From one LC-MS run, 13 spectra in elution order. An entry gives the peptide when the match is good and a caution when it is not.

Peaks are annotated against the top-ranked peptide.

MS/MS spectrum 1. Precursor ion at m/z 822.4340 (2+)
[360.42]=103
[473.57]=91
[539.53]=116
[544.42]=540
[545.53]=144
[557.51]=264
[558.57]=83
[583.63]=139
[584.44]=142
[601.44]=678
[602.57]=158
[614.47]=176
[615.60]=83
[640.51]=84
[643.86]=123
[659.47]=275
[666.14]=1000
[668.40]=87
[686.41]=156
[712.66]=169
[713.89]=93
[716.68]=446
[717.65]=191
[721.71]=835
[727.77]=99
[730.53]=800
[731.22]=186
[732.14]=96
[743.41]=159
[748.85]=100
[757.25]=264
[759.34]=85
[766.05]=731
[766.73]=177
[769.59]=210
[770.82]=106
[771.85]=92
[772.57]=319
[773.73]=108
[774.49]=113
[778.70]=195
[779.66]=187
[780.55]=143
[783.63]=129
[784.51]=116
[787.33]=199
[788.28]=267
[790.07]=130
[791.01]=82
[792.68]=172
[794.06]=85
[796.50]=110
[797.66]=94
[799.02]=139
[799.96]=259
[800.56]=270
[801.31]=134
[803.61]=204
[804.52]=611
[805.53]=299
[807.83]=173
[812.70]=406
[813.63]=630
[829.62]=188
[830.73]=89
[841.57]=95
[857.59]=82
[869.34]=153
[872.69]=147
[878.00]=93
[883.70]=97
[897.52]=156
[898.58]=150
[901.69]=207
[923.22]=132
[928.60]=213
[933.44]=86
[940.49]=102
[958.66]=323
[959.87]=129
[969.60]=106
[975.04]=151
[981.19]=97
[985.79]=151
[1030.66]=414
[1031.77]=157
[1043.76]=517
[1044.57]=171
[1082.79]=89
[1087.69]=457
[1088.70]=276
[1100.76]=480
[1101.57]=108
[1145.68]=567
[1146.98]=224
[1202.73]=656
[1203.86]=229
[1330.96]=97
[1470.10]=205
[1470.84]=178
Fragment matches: 360.42 is y2 | 473.57 is y3 | 601.44 is y4 | 716.68 is y5 | 829.62 is y6 | 958.66 is y7 | 1087.69 is y8 | 544.42 is y8++ | 1202.73 is y9 | 1330.96 is y10 | 666.14 is y10++ | 730.53 is y11++ | 766.05 is y12++ | 557.51 is b5 | 686.41 is b6 | 928.60 is b8 | 1043.76 is b9 | 584.44 is y4-NH3 | 539.53 is b5-H2O | 668.40 is b6-H2O | 813.63 is p-H2O++ | 558.57 is b5 13C | 602.57 is y4 13C | 717.65 is y5 13C | 830.73 is y6 13C | 1044.57 is b9 13C | 1088.70 is y8 13C | 1203.86 is y9 13C
Suggested sequence: IAEKDEEIDQLK[+57.0215]R
Confidence: 65%

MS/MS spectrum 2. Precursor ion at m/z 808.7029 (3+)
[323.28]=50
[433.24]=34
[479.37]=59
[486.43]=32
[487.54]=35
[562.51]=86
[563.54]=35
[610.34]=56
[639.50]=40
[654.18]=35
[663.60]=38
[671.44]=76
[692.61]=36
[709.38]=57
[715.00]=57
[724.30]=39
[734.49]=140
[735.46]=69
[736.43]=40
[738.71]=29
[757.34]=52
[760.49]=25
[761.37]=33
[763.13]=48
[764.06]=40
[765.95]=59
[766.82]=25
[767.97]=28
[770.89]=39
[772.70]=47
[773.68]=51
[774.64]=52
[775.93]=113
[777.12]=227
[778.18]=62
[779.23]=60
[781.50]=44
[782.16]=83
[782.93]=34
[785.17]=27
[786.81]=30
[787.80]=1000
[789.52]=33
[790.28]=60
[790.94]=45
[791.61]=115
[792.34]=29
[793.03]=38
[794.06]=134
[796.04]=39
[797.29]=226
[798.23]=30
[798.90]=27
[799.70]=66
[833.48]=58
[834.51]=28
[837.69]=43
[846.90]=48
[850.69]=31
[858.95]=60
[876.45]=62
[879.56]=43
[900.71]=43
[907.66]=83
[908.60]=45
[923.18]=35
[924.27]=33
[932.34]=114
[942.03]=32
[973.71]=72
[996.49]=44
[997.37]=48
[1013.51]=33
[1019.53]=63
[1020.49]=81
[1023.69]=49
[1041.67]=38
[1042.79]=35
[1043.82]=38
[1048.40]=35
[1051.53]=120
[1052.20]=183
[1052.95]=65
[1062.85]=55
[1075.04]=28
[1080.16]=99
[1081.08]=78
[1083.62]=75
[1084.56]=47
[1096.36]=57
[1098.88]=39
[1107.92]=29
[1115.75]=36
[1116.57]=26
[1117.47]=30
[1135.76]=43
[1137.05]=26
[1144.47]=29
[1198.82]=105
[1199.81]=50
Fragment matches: nothing assigned
Suggested sequence: none found

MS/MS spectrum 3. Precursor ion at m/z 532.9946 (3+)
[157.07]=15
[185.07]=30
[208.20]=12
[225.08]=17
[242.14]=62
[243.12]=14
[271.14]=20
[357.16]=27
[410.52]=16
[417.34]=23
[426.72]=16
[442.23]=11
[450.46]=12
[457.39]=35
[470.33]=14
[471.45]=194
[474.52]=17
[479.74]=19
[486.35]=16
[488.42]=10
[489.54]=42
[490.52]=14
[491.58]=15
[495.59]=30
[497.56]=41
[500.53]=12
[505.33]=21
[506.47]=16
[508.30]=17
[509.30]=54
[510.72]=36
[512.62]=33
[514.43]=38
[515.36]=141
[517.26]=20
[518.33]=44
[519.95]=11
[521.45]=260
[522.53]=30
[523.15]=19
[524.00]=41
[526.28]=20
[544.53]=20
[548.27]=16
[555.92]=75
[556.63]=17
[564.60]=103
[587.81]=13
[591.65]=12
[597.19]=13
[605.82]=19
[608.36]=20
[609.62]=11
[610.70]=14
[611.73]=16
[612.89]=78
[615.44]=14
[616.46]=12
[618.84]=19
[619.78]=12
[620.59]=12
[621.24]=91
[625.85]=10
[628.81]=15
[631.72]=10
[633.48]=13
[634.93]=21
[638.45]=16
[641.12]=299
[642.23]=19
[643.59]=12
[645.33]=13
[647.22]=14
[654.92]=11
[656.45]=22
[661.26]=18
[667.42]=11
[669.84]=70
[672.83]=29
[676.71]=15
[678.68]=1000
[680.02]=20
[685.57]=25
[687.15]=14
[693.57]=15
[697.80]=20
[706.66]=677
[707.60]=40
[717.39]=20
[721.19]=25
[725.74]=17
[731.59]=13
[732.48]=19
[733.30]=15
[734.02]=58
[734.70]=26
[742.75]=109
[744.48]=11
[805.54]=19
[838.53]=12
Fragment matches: 457.39 is y7++ | 564.60 is y9++ | 621.24 is y10++ | 678.68 is y11++ | 742.75 is y12++ | 242.14 is b2 | 357.16 is b3
Suggested sequence: LQDLVDK[+57.0215]LQLKVK
Confidence: 50%
Also possible: LQDLVDKLQLK[+57.0215]VK (confidence 15%)

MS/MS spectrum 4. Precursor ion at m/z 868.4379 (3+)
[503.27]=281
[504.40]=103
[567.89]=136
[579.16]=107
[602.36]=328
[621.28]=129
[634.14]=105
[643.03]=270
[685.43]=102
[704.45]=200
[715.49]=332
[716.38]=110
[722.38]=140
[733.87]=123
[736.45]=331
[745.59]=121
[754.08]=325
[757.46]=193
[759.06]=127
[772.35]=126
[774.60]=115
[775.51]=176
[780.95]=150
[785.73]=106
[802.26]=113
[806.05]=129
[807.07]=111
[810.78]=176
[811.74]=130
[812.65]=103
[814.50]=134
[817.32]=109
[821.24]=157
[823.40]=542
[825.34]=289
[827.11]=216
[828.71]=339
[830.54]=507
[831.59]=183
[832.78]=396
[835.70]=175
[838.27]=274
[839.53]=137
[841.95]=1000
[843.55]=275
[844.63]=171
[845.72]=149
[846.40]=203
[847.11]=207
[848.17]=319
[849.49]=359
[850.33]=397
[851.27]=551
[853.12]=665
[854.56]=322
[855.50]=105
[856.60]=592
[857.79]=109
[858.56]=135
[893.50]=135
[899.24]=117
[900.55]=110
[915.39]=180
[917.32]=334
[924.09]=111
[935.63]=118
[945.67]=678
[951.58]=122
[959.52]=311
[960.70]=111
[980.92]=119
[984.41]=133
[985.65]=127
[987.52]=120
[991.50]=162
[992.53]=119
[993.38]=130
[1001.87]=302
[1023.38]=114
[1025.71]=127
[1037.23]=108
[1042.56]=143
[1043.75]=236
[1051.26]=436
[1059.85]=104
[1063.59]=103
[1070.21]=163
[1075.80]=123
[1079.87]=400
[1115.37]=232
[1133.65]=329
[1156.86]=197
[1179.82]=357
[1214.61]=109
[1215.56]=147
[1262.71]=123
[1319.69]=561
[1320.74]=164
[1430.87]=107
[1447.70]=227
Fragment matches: nothing assigned
Suggested sequence: none found

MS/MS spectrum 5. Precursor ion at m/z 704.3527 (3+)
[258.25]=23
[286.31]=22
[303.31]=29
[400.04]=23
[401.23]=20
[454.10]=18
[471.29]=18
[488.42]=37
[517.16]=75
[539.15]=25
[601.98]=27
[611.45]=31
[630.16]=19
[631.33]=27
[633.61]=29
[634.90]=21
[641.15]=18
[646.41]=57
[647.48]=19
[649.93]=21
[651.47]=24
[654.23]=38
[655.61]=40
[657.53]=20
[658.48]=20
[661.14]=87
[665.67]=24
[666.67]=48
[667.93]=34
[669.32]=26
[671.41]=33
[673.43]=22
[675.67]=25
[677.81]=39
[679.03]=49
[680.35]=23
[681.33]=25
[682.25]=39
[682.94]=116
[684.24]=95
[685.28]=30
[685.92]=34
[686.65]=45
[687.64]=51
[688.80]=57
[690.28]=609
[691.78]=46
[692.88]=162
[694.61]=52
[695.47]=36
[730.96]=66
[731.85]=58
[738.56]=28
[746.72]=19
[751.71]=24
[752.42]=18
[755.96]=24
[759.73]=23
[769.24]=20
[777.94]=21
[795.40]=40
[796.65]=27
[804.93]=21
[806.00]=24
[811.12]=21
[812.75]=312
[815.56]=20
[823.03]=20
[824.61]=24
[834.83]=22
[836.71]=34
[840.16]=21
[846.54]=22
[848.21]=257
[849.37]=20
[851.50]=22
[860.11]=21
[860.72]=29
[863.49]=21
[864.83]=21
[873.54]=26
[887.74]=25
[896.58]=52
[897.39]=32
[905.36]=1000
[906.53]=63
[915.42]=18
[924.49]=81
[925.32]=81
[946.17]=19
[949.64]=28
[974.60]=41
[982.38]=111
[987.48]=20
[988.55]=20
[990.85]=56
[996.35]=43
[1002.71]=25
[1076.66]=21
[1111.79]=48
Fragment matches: 646.41 is y5 | 812.75 is y13++ | 661.14 is y16+++ | 996.35 is b8 | 982.38 is y16-NH3++ | 848.21 is y14++ or b14++ | 905.36 is y15++ or b15++ | 647.48 is y5 13C
Suggested sequence: MK[+43.0058]NAYEESLDQLETLKR
Confidence: 65%
Also possible: [+43.0058]-MKNAYEESLDQLETLKR (confidence 20%)
Protein: Myosin-2 (Myh2, G3UW82); Organism: Mus musculus

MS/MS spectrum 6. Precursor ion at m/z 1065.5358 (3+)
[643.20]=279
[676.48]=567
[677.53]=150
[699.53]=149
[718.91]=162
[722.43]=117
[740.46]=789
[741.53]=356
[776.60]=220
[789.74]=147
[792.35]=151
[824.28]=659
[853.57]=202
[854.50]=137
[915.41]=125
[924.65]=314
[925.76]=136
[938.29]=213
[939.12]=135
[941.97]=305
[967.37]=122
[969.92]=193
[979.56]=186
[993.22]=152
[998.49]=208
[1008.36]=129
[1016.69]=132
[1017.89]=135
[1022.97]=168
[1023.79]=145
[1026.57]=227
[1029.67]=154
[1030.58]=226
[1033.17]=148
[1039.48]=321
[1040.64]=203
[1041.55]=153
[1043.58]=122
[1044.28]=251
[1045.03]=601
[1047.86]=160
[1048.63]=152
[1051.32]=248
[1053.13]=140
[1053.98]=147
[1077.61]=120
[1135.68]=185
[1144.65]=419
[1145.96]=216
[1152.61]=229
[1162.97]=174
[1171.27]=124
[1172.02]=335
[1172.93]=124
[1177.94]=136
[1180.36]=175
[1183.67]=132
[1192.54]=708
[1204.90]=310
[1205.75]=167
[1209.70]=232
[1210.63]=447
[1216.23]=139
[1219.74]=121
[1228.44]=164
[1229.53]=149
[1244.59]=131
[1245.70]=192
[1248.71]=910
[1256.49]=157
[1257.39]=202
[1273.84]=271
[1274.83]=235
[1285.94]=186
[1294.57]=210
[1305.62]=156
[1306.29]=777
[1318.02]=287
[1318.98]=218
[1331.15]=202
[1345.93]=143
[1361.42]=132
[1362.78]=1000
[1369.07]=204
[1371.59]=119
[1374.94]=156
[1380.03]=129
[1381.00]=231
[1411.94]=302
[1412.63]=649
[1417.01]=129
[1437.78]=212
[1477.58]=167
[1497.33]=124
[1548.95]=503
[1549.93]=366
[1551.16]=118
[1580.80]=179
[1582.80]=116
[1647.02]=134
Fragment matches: nothing assigned
Suggested sequence: no peptide assigned

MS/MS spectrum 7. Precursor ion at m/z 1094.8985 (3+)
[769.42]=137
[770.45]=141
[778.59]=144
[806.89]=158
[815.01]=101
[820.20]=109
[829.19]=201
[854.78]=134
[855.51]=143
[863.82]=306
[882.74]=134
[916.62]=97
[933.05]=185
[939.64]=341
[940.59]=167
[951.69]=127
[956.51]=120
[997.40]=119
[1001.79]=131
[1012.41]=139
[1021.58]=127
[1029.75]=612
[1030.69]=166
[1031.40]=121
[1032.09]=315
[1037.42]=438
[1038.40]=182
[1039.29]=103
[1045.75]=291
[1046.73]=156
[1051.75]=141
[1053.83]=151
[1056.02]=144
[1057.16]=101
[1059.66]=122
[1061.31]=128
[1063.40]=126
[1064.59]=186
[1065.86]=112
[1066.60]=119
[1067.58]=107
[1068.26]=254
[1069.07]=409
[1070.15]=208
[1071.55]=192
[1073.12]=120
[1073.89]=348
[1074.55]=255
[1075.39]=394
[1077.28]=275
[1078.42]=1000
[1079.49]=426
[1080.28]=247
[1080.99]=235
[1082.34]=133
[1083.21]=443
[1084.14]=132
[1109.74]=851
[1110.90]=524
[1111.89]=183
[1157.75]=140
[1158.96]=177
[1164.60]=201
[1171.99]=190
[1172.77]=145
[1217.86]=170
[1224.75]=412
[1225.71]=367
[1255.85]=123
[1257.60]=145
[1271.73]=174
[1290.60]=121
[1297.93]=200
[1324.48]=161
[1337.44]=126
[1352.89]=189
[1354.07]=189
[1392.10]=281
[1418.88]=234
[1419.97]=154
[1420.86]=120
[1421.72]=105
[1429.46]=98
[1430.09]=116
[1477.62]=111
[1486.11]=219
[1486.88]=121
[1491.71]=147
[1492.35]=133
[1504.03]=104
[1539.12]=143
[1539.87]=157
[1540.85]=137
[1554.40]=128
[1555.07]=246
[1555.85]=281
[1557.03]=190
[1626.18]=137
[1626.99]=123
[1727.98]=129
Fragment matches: 769.42 is y6 | 882.74 is y7 | 939.64 is y8 | 1109.74 is y10 | 1224.75 is y11 | 1352.89 is y12 | 1063.40 is y18++ | 1037.42 is y26+++ | 916.62 is b8 | 1157.75 is b10 | 1271.73 is b11 | 1418.88 is b12 | 1555.85 is b13 | 778.59 is b13++ | 829.19 is b14++ | 1029.75 is b17++ | 1337.44 is b23++ | 1429.46 is b25++ | 1486.11 is b26++ | 1554.40 is b27++ | 863.82 is y15++ or b15-H2O++ | 940.59 is y8 13C | 1110.90 is y10 13C | 1225.71 is y11 13C | 1354.07 is y12 13C | 1419.97 is b12 13C | 1557.03 is b13 13C
Suggested sequence: TAPYRNVNIQNFHTSWKDGLGLC[+57.0215]ALIHR as its M+1 isotope
Confidence: 98%
Theoretical neutral mass: 3280.6676 Da; Protein: Alpha-actinin-2 (Actn2, Q9JI91); Organism: Mus musculus

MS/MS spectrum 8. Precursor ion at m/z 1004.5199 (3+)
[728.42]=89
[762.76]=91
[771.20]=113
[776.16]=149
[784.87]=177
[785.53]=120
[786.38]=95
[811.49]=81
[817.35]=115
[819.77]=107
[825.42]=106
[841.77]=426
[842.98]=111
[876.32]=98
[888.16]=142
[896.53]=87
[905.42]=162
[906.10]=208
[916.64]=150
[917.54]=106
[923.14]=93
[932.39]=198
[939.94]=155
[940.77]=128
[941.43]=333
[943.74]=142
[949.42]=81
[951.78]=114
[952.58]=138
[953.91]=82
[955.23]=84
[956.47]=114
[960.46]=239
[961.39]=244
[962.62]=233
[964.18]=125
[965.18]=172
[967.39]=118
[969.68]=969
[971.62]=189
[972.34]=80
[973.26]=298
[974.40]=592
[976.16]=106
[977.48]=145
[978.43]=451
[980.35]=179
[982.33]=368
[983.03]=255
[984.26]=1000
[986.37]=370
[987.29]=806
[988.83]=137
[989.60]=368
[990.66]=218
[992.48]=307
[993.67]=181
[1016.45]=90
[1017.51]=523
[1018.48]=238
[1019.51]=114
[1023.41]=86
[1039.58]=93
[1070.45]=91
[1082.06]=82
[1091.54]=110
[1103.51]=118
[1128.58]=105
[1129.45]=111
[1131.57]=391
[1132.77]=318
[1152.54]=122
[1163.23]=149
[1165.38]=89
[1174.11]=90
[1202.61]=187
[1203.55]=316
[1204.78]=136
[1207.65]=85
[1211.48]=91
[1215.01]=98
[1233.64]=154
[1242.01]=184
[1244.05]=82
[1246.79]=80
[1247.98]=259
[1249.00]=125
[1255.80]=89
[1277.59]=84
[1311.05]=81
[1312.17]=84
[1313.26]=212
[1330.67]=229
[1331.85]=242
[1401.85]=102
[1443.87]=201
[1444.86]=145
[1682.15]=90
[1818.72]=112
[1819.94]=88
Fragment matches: 1017.51 is y10 | 1131.57 is y11 | 1202.61 is y12 | 1330.67 is y13 | 1443.87 is y14 | 965.18 is y18++ | 728.42 is b13++ | 784.87 is b14++ | 841.77 is b15++ | 905.42 is b16++ | 941.43 is b17++ | 1082.06 is b20++ | 1203.55 is b22++ | 1312.17 is b24++ | 1018.48 is y10 13C | 1132.77 is y11 13C | 1444.86 is y14 13C
Suggested sequence: [+57.0215]-KDQTPGKGTLEDQIIQANPALEAFGNAK
Confidence: 10%
Also possible: K[+57.0215]DQTPGKGTLEDQIIQANPALEAFGNAK (confidence 10%); KD[+57.0215]QTPGKGTLEDQIIQANPALEAFGNAK (confidence 5%)

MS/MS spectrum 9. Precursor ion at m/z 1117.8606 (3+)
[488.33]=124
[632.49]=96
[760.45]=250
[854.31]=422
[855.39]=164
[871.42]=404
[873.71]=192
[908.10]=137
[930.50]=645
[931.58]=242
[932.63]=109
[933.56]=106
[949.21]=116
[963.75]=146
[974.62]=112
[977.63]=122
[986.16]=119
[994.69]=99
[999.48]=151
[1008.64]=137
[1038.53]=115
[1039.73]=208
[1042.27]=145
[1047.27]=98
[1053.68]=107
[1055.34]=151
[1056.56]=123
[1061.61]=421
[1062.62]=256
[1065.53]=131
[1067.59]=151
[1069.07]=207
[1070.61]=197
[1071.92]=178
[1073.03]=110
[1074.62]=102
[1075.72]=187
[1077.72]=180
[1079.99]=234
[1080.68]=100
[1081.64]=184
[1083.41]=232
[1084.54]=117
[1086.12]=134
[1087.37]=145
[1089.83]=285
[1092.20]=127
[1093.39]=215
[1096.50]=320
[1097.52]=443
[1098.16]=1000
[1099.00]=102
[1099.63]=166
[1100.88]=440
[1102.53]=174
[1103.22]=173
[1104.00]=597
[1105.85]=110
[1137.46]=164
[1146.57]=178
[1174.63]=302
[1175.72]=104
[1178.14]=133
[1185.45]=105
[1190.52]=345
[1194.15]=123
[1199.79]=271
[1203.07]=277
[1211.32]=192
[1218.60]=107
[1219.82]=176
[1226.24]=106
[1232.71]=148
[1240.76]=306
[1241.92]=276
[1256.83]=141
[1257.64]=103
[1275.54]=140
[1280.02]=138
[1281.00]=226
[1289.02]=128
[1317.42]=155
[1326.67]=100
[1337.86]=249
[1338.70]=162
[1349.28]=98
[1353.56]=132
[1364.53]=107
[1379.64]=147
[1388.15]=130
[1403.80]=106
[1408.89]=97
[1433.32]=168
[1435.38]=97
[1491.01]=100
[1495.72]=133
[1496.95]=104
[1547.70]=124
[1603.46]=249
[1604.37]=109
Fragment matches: 488.33 is y4 | 760.45 is y7 | 873.71 is y8 | 930.50 is y9 | 1061.61 is y10 | 1174.63 is y11 | 1337.86 is y12 | 1408.89 is y13 | 1495.72 is y14 | 871.42 is b7 | 1083.41 is b9 | 1089.83 is b19++ | 854.31 is b7-NH3 | 1065.53 is b9-H2O | 1353.56 is b24++ or b12-NH3 | 1603.46 is b29++ or y29-H2O++ | 855.39 is b7-NH3 13C | 931.58 is y9 13C | 1062.62 is y10 13C | 1084.54 is b9 13C | 1175.72 is y11 13C | 1338.70 is y12 13C
Suggested sequence: QREEQAEPDGTEEADK[+43.0058]SAYLMGLNSADLLK
Confidence: 40%

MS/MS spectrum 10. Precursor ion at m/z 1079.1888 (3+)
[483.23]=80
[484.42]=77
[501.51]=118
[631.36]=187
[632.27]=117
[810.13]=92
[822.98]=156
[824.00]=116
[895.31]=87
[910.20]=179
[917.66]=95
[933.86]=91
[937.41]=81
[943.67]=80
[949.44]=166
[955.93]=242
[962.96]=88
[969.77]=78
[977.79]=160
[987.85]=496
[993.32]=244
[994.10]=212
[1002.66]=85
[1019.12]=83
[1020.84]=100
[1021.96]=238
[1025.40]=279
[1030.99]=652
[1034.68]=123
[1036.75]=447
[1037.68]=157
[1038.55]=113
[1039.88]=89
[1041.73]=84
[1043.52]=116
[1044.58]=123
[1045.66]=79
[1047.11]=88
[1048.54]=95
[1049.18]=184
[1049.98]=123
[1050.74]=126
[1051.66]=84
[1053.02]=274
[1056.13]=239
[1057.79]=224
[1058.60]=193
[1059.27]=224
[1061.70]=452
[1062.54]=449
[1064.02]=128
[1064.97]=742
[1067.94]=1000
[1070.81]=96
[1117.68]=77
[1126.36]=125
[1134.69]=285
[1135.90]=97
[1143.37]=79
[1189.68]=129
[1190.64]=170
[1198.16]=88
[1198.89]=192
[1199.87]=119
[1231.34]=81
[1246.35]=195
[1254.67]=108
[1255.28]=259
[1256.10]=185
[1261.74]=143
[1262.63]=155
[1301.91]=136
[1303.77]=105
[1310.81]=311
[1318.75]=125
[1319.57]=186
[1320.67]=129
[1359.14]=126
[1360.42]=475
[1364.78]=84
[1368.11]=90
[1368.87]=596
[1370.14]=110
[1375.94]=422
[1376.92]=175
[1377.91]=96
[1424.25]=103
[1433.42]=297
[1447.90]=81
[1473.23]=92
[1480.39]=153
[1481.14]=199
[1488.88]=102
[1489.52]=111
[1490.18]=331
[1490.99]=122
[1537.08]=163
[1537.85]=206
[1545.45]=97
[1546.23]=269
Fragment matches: 501.51 is y4 | 1061.70 is y8 | 1190.64 is y9 | 1261.74 is y10 | 1198.16 is y21++ | 1254.67 is y22++ | 1318.75 is y23++ | 1490.18 is y26++ | 969.77 is b8 | 810.13 is b14++ | 987.85 is b18++ | 1310.81 is b23++ | 1368.11 is b24++ | 1488.88 is b26++ | 1043.52 is y8-H2O | 1143.37 is b21-H2O++
Suggested sequence: EKNDLQLQVQAEAEGLADAEERC[+57.0215]DQLIK + a sodium ion in place of a proton (+21.982 Da) (site open)
Confidence: 90%
Protein: Myosin-2 (Myh2, G3UW82); Organism: Mus musculus

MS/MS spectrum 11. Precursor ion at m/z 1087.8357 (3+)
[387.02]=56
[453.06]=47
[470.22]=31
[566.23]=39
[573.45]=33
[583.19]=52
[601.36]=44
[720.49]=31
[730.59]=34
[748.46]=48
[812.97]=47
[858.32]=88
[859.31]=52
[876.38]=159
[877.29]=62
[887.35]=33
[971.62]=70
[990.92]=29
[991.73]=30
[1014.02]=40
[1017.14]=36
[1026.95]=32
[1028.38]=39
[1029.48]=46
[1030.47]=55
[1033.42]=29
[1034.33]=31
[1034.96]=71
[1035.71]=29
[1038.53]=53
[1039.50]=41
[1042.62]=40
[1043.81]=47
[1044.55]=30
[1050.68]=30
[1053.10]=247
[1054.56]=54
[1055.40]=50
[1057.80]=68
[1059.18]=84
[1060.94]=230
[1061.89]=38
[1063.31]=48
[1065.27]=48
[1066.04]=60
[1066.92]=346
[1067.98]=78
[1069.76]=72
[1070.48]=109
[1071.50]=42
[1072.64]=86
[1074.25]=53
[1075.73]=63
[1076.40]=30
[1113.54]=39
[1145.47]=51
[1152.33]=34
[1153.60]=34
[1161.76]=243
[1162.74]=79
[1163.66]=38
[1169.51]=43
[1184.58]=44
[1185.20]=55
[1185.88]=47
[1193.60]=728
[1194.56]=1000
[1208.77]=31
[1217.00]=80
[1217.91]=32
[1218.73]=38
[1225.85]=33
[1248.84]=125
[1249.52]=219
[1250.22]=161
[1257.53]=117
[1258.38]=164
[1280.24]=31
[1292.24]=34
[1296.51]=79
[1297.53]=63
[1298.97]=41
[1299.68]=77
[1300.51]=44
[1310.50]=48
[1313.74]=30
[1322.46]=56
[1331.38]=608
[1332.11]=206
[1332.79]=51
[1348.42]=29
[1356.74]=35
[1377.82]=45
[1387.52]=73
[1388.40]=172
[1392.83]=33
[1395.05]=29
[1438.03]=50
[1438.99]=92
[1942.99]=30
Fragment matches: nothing assigned
Suggested sequence: unassigned

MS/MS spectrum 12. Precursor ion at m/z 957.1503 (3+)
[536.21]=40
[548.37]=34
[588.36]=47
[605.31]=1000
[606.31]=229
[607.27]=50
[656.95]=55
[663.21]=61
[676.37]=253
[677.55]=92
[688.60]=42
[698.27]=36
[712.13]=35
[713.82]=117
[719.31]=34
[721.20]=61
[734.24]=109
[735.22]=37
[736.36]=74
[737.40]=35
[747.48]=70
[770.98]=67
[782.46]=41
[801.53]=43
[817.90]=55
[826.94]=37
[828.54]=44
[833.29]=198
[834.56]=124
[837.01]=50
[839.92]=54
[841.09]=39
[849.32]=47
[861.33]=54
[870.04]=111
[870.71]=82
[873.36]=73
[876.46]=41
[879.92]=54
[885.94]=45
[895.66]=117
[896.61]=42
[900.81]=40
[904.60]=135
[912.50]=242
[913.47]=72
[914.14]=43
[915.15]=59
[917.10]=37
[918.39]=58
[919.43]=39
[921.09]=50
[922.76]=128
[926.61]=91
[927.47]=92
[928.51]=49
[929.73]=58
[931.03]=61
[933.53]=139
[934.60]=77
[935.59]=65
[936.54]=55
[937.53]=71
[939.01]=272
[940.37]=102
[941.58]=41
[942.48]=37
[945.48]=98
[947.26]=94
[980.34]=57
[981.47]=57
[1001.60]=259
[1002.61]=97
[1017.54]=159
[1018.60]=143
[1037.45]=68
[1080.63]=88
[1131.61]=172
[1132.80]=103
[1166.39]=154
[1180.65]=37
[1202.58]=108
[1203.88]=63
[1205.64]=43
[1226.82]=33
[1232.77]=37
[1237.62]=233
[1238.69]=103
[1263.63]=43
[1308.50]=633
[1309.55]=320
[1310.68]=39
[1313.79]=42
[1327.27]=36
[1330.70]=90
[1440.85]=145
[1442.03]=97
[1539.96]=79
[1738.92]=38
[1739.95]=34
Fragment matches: 536.21 is y5 | 736.36 is y7 | 849.32 is y8 | 1017.54 is y10 | 1131.61 is y11 | 1202.58 is y12 | 1330.70 is y13 | 904.60 is y26+++ | 828.54 is b8 | 834.56 is b15++ | 1738.92 is b16 | 870.04 is b16++ | 719.31 is y7-NH3 | 737.40 is y7 13C | 1132.80 is y11 13C | 1739.95 is b16 13C
Suggested sequence: [+43.0058]-DQTPGKGTLEDQIIQANPALEAFGNAK
Confidence: 75%
Also possible: DQTPGK[+43.0058]GTLEDQIIQANPALEAFGNAK (confidence 5%)

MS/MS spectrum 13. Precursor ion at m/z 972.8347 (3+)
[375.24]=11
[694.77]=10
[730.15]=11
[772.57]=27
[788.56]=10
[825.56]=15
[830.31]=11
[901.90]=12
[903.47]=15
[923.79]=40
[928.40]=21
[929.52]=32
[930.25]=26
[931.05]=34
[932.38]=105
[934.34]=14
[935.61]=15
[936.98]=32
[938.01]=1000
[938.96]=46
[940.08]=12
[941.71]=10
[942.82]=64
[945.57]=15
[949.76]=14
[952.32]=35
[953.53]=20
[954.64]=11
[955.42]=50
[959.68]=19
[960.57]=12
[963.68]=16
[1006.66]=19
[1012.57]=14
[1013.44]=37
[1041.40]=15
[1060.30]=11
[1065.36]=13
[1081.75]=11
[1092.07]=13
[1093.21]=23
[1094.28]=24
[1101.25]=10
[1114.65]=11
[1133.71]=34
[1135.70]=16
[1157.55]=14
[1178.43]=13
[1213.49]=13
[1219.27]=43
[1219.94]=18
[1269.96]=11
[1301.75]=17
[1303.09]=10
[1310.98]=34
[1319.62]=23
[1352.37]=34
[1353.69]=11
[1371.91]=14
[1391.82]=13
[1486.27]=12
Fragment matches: 942.82 is y17++
Suggested sequence: M[+15.9949]QGTLEDQIIQANPLLEAFGNAK[+43.0058]TVR
Confidence: 25%
Also possible: MQGTLEDQIIQANP[+15.9949]LLEAFGNAK[+43.0058]TVR (confidence 10%)

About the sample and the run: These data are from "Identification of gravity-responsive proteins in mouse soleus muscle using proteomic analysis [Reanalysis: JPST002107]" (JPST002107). The sample analysed here came from Mus musculus. Sample conditions: strain: C57BL/6J; material: soleus muscle; treatment: hindlimb unloading. Proteolysis was carried out with trypsin. Data acquired on LTQ Orbitrap Elite. Fragments were measured at unit resolution, so match them within 0.5 m/z.